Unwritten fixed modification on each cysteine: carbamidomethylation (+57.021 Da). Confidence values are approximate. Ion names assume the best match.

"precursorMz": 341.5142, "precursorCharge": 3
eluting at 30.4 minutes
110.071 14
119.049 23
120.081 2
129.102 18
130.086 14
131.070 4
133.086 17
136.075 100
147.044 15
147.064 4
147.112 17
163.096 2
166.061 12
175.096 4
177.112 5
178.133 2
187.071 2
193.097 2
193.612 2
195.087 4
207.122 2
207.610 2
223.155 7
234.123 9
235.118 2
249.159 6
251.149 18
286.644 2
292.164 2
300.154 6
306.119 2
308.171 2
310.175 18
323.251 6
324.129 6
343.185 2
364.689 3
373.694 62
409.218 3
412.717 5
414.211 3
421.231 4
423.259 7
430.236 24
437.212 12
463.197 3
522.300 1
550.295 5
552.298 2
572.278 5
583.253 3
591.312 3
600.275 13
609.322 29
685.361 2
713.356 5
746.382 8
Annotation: 136.08 = imm(Y), 373.69 = y6 2+, 609.32 = y5, 430.24 = y7 2+, 251.15 = int(IH), 310.18 = y2, 129.10 = y1-H2O, 147.11 = y1, 130.09 = y1-NH3, 110.07 = imm(H), 600.28 = b5, 437.21 = int(IHGE), 746.38 = y6, 423.26 = y3, 223.16 = int(IH-CO), 324.13 = int(HGE), 249.16 = a2, 300.15 = int(GEL), 713.36 = b6, 572.28 = a5, 195.09 = int(HG), 421.23 = y7-H2O 2+, 364.69 = y6-H2O 2+, 414.21 = b3, 591.31 = y5-H2O, 306.12 = int(HGE-H2O), 685.36 = a6, 187.07 = int(GE), 292.16 = y2-H2O, 308.17 = int(IHG), 552.30 = y4, 207.61 = b3 2+
Match: YIHGELYK 99%
Mods: none
Chemical formula: C49H71N11O13
Mass error: -2.5 ppm
Matched intensity: 76%
Bond coverage: 7 of 7
From protein: Cell surface A33 antigen (GPA33, Q99795)
Residues: 79-86
Taxon: Homo sapiens
Precursor neutral mass: 1021.521 Da
Residues the ladder does not order: none

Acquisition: Derived from Homo sapiens. Fragmentation method: HCD.